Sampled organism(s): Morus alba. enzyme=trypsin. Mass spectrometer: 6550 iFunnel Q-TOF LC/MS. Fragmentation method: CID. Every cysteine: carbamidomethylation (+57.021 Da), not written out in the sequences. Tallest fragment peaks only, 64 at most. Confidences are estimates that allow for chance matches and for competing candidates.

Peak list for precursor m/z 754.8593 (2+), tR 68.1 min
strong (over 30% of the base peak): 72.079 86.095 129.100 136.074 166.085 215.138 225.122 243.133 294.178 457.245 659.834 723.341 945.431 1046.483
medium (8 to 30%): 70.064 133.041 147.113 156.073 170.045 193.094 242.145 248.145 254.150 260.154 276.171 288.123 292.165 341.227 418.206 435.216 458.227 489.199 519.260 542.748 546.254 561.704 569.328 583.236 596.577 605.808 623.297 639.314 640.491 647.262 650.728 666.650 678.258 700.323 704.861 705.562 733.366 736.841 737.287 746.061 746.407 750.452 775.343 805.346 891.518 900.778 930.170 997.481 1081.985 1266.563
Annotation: 166.085 [y1]; 294.178 [y2]; 457.245 [y3]; 945.431 [y7]; 1046.483 [y8]; 1266.563 [y10]; 243.133 [b2]; 276.171 [y2-H2O]; 225.122 [b2-H2O]; 546.254 [b5-H2O]; 215.138 [a2]; 489.199 [int(EEMV)]; 72.079 [immonium V]; 86.095 [immonium L/I]; 136.074 [immonium Y]
Candidate peptides:
* ELGYTEEMVYKF (0.90)
PTMs: none
Calculated monoisotopic mass: 1507.6905 Da
Error: +9.0 ppm
Explained intensity: 39%
Bond coverage: 6 of 11
Protein match: NADH-cytochrome b5 reductase (L484_005844, W9QFK6)
Location: 333-344
Residues whose order the peaks leave open: E1-L2, G3-Y4, E6-V9